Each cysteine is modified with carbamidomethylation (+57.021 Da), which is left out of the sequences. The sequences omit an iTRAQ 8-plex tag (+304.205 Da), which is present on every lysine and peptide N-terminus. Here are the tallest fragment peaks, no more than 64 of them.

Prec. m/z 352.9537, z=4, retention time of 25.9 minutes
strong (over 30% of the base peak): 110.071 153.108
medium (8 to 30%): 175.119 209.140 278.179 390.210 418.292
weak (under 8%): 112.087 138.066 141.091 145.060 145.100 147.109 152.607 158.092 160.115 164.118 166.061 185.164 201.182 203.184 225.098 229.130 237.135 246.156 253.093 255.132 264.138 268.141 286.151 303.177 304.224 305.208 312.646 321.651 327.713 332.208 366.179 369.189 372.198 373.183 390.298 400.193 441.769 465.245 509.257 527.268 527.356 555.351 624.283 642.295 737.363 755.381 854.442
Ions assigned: y1 (175.12), y2 (246.16), y3 (303.18), y4 (390.21), y5 (527.27), y5(2+) (264.14), y6 (642.30), y6(2+) (321.65), y7 (755.38), y8 (854.44), b1 (418.29), b2 (555.35), b2(2+) (278.18), b3(2+) (327.71), b5(2+) (441.77), y1-NH3 (158.09), y2-NH3 (229.13), y3-NH3 (286.15), y4-H2O (372.20), y4-NH3 (373.18), y5-H2O (509.26), y5-H2O(2+) (255.13), y6-H2O (624.28), y6-H2O(2+) (312.65), y7-H2O (737.36), y7-H2O(2+) (369.19), a1 (390.30), a2 (527.36), int. SG (145.06), int. HV-CO (209.14), int. HS (225.10), int. HV (237.14), int. DH (253.09), int. IDH (366.18), int. HVID (465.25), imm(H) (110.07), imm(R-NH3) (112.09)
Possible peptides:
1. IHVIDHSGAR: 0.99
Mods: only the fixed ones | Elemental formula: C54[13C]7H101N20[15N]O17 | Calculated mass: 1407.7890 Da | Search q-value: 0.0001 | Species: Capra hircus | Order not fixed by the main ion series: none

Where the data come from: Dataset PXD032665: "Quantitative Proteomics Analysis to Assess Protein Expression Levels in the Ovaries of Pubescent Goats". The sample was prepared from Capra hircus. Recorded for this sample: strain: Anhui white goat; material: ovary; itraq mix: prepubertal and pubertal ovaries. Digestion: trypsin. Which instrument? Q Exactive HF.